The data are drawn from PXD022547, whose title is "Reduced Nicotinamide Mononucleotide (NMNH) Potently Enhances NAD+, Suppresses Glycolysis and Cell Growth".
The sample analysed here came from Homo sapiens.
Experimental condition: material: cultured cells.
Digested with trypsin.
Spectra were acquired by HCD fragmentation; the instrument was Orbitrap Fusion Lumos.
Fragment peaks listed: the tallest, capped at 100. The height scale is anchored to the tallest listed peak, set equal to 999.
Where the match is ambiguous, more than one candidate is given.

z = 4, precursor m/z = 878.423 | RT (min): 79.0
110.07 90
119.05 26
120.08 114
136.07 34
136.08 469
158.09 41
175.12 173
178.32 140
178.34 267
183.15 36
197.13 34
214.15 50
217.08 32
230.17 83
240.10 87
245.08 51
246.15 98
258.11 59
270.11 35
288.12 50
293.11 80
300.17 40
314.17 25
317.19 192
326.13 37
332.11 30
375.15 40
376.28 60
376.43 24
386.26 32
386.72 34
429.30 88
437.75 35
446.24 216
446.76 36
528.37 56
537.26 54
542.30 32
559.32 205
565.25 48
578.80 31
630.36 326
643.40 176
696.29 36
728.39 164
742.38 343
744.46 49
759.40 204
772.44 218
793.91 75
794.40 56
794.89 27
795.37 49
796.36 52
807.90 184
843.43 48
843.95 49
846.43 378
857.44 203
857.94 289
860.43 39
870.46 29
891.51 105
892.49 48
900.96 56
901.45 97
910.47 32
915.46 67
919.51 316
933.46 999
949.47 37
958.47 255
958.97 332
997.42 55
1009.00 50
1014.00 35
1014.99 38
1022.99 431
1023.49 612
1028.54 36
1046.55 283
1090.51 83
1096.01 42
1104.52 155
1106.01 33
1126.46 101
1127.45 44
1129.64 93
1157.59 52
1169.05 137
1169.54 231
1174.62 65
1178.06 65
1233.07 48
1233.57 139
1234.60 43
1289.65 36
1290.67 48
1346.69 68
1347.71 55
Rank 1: AK(tmt)VDEFPLC(cam)GHMVSDEYEQLSSEALEAAR (99%)
Modified residues: a TMT 6/10/11-plex tag on K2 and carbamidomethylation on C9
Cleavages seen: 25 of 28
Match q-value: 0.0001
Source protein: Large ribosomal subunit protein uL16 (RPL10, P27635)
Location: 41-69
Neutral mass: 3509.663 Da
Residues the ladder does not order: A1-K2, P7-L8, C9-G10
Ions assigned:
y9 933.46
b16(2+) M+1 1023.49
Imm-Y 136.08
b16(2+) 1022.99
y8 846.43
b11(2+) 742.38
b15(2+) M+1 958.97
y6 630.36
b6 919.51
b13(2+) M+1 857.94
y10 1046.55
b15(2+) 958.47
b5 772.44
y4 446.24
y5 559.32
y7 759.40
b13(2+) 857.44
y3 317.19
b12(2+) 807.90
b4 643.40
y1 175.12
b17(2+) 1104.52
b18(2+) 1169.05
Imm-F 120.08
a6 891.51
y2 246.15
b8 1129.64
Imm-H 110.07
b2 429.30
internal EQ-H2O 240.10
cleaved tag 230.17
internal EY 293.11
b10 1346.69
y9-H2O 915.46
y11 1174.62
internal EQ 258.11
b3 528.37
b14(2+) 900.96
y11-NH3 1157.59
internal DE 245.08
internal SEA 288.12
internal PLC(cam)GH 565.25
b19(2+) 1233.07
b17-NH3(2+) 1096.01
y1-NH3 158.09
internal SSEA 375.15
y3-NH3 300.17
b15-H2O(2+) 949.47
internal GHM 326.13
y10-H2O 1028.54
internal SEA-H2O 270.11
b5(2+) 386.72
internal SE 217.08
y5-NH3 542.30
y11-H2O(2+) 578.80
internal SDE 332.11